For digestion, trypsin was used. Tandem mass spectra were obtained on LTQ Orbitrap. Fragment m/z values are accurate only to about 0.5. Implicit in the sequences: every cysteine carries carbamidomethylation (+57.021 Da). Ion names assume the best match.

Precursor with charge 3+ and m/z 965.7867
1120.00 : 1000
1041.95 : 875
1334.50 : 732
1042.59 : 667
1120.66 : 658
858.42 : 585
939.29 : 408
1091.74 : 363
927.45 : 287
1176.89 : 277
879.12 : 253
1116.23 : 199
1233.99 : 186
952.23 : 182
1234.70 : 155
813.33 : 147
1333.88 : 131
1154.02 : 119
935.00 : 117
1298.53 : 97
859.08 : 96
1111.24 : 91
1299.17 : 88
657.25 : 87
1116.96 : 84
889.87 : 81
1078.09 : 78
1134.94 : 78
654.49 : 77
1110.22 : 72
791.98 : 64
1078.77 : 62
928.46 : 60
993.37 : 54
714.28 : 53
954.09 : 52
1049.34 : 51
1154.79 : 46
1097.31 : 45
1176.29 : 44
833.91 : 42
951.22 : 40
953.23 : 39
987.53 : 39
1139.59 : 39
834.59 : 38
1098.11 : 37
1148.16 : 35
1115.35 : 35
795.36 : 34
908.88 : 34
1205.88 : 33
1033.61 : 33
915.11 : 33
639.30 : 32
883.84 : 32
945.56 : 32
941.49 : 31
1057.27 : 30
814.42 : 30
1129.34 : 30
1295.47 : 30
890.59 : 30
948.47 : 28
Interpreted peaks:
- 927.45: y9
- 879.12: y16^2
- 1041.95: y18^2
- 1091.74: y19^2
- 1120.00: y20^2
- 1176.89: y21^2
- 1233.99: y22^2
- 1298.53: y23^2
- 1334.50: y24^2
- 889.87: y24^3
- 657.25: b6
- 714.28: b7
- 813.33: b8
- 1139.59: b10
- 639.30: b6-H2O
- 795.36: b8-H2O
- 814.42: b8+i
Plausible peptides: {"VEAEDLGVYYCFQGSHIPYTFGGGTK": "90%"}
Modifications: only the fixed ones
Elemental formula: C132H187N31O41S
Monoisotopic mass: 2894.3221 Da
Precursor error: +5.6 ppm
Explained intensity: 48%
Cleavages seen: 9 of 25
Order not fixed by the main ion series: V1-E2, C11-I17, P18-K26